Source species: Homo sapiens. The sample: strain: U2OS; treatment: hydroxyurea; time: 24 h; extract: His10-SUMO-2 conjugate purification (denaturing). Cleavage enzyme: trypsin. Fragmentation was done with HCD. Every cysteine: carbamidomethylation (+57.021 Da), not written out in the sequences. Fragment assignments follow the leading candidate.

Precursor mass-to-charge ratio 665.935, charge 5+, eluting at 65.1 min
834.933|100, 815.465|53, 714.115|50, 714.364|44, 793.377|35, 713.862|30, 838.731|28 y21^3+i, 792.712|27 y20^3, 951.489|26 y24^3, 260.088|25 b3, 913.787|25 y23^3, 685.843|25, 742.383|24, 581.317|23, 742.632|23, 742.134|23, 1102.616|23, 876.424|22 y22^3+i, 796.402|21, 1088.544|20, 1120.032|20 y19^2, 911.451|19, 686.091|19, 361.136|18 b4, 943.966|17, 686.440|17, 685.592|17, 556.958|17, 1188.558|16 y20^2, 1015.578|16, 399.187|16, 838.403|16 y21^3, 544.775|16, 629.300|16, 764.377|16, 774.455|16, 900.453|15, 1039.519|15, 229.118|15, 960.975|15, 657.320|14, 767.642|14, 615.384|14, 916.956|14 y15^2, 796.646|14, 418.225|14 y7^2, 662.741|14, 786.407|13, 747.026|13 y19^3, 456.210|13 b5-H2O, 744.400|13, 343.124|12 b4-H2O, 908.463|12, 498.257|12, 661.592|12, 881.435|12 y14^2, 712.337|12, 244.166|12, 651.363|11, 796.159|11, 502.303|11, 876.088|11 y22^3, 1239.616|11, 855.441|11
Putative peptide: SGDTLLLLHHGDFSAEEVFHRELRSNSMK (fairly high)
Formula: C144H225N43O46S; Theoretical neutral mass: 3324.6310 Da; Intensity explained: 24%; Taxon: Homo sapiens; Observed mass: 3324.639 Da; Residues whose order the peaks leave open: S1-D3, G11-S14, E16-E22, L23-K29